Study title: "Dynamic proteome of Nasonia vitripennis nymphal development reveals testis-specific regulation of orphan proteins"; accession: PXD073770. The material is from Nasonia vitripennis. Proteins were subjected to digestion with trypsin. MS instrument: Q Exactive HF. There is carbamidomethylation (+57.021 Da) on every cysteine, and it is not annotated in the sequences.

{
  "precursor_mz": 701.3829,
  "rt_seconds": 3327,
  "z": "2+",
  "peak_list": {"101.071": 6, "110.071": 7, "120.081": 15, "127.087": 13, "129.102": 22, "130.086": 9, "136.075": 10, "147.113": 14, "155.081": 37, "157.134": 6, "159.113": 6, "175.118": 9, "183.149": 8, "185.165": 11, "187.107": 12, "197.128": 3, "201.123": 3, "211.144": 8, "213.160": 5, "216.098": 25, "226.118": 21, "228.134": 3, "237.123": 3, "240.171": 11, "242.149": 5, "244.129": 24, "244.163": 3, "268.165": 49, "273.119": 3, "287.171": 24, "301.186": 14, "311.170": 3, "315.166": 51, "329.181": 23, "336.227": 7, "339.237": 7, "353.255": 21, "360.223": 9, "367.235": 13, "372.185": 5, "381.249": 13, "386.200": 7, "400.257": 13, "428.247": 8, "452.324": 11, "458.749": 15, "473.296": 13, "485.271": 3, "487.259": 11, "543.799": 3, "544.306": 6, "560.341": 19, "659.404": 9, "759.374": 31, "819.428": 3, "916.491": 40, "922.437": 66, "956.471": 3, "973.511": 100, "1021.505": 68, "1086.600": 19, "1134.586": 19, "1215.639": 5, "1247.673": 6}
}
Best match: VSGAIGPCVSLNVK via the M+1 peak (0.90)
PTMs: only the fixed ones
Neutral mass: 1400.751 Da (M+1 peak)
Residues whose order the peaks leave open: V1-S2, S10-L11, N12-V13
Fragment assignments: 129.102 -> y1-H2O, 130.086 -> y1-NH3, 147.113 -> y1, 159.113 -> a2, 187.107 -> b2, 216.098 -> int. SGA, 226.118 -> b3-H2O, 242.149 -> int. GAI, 244.129 -> b3, 287.171 -> a4, 315.166 -> b4, 329.181 -> int. SGAI, 360.223 -> y3, 400.257 -> a5, 428.247 -> b5, 458.749 -> y8++, 485.271 -> b6, 487.259 -> y9++, 543.799 -> y10++, 544.306 -> y10++ isotope, 560.341 -> y5, 659.404 -> y6, 819.428 -> y7, 916.491 -> y8, 973.511 -> y9, 1086.600 -> y10
Likely also present: GPLIVYGNDQGIR/2 at m/z 701.38, with 155.081 -> b2, 175.118 -> y1, 268.165 -> b3, 381.249 -> b4, 759.374 -> y7, 922.437 -> y8, 1021.505 -> y9, 1134.586 -> y10, 1247.673 -> y11